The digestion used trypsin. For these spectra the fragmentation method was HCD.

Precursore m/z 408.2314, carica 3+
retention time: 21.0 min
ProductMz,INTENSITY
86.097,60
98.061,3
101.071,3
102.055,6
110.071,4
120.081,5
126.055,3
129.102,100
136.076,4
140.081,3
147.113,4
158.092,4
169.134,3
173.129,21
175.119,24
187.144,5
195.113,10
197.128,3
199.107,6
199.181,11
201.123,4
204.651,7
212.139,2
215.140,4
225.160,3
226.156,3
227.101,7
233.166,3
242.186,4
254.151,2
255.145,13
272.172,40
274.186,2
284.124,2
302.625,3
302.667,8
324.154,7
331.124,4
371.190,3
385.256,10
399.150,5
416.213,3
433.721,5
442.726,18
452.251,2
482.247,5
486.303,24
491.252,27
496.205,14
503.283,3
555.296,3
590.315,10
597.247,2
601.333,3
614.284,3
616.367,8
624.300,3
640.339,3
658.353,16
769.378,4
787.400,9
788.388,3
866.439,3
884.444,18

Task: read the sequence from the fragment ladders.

The precursor, m/z 408.2314 with charge state 3+, has neutral mass 1221.672 Da.

From a start of water plus a proton (19.018), the y ions read from the C-terminal end:
y1 175.119: +156.101 = R
y2 272.172: +97.053 = P
y3 385.256: +113.084 = L/I
y4 486.303: +101.047 = T
y5 601.333: +115.030 = D
y6 658.353: +57.020 = G
y7 787.400: +129.047 = E
y8 884.444: +97.044 = P
From: last y ion; to: whole peptide (MH+); difference: 338.24 = a gap, left open

That gives [338.24]PEGDTLPR; these steps do not settle the rest. Each L may be isoleucine.

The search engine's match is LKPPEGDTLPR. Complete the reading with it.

LKP accounts for the 338.24 gap (calc. 338.232).
Its calculated mass is 1221.672 Da, and the precursor gives 1221.672.

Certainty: firm
Fragment ions: imm. L/I 86.097, imm. E 102.055, y1-NH3 158.092, y1 175.119, TL-CO internal 187.144, PP internal 195.113, TL-H2O internal 197.128, PE-CO internal 199.107, TL internal 215.140, b2-NH3 225.160, KP internal 226.156, PE internal 227.101, b2 242.186, y2-NH3 255.145, y2 272.172, PEG internal 284.124, PPE internal 324.154, y3 385.256, PEGD internal 399.150, y8-H2O++ 433.721, y8++ 442.726, KPPE internal 452.251, y9-H2O++ 482.247, y4 486.303, y9++ 491.252, PPEGD internal 496.205, y10++ 555.296, PPEGDT internal 597.247, y5 601.333, y6-H2O 640.339, y6 658.353, y7-H2O 769.378, y7 787.400, y8-H2O 866.439, y8 884.444